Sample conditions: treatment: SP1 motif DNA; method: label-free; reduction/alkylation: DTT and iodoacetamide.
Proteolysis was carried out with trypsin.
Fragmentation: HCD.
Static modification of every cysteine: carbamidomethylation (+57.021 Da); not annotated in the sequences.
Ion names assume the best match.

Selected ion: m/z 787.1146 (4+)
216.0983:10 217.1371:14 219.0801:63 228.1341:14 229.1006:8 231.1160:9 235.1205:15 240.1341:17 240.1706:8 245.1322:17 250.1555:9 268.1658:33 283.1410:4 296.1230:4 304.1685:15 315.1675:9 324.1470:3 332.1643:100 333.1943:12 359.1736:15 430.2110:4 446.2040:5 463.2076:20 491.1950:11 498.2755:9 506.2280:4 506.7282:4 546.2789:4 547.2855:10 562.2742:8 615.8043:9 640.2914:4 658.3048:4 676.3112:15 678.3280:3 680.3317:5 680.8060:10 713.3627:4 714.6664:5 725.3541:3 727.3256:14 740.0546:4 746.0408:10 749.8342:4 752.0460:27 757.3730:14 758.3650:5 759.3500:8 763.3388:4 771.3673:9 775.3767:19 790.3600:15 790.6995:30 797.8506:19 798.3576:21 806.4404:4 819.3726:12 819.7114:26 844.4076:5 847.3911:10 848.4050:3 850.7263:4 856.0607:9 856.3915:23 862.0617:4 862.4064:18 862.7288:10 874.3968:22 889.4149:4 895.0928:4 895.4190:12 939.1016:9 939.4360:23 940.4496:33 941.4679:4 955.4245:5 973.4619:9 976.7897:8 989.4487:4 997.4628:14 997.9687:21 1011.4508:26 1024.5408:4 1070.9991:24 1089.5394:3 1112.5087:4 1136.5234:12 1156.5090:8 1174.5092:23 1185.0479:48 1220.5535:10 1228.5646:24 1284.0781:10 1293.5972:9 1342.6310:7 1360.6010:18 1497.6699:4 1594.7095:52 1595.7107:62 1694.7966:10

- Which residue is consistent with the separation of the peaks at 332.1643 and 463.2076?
  Here the gap is 131.0433, a match for methionine (M) with its residue mass of 131.0405.

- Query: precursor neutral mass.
  Multiplying (m/z − 1.00728) by 4 gives a neutral mass of 3144.429 Da.

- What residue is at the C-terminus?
  K (lysine).

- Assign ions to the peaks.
  216.0983 -> int(QS); 217.1371 -> int(IM-CO); 219.0801 -> b2; 228.1341 -> int(VQ); 229.1006 -> int(PM); 231.1160 -> int(MV); 235.1205 -> int(PH); 245.1322 -> int(IM); 268.1658 -> b3-CH4SO; 304.1685 -> a3; 315.1675 -> int(VQS); 324.1470 -> int(HW); 332.1643 -> b3; 333.1943 -> y2; 359.1736 -> int(MVQ); 463.2076 -> b4; 491.1950 -> int(PMFD); 498.2755 -> b5-CH4SO; 506.2280 -> y7^2; 506.7282 -> y7^2 M+1; 562.2742 -> b5; 640.2914 -> y4; 676.3112 -> int(PMFDGK); 680.8060 -> y9^2; 713.3627 -> b7-CH4SO; 727.3256 -> y5; 759.3500 -> b7-H2O; 790.3600 -> y18^3; 790.6995 -> y18^3 M+1; 797.8506 -> y11^2; 798.3576 -> y11^2 M+1; 819.3726 -> y19^3; 819.7114 -> y19^3 M+1; 847.3911 -> y12^2; 856.3915 -> b8-H2O; 862.0617 -> y20^3; 874.3968 -> y6; 889.4149 -> b22^3; 895.0928 -> y21^3; 997.4628 -> y15^2; 997.9687 -> y15^2 M+1; 1011.4508 -> y7; 1070.9991 -> y16^2; 1136.5234 -> b19^2; 1156.5090 -> y8-H2O; 1174.5092 -> y8; 1185.0479 -> y18^2; 1228.5646 -> y19^2; 1284.0781 -> y20-NH3^2; 1360.6010 -> y9; 1497.6699 -> y10; 1594.7095 -> y11; 1595.7107 -> y11 M+1

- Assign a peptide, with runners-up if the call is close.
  {"M(ox)AIMVQSPMFDGKVPHWYHFSCFWK": "99%"}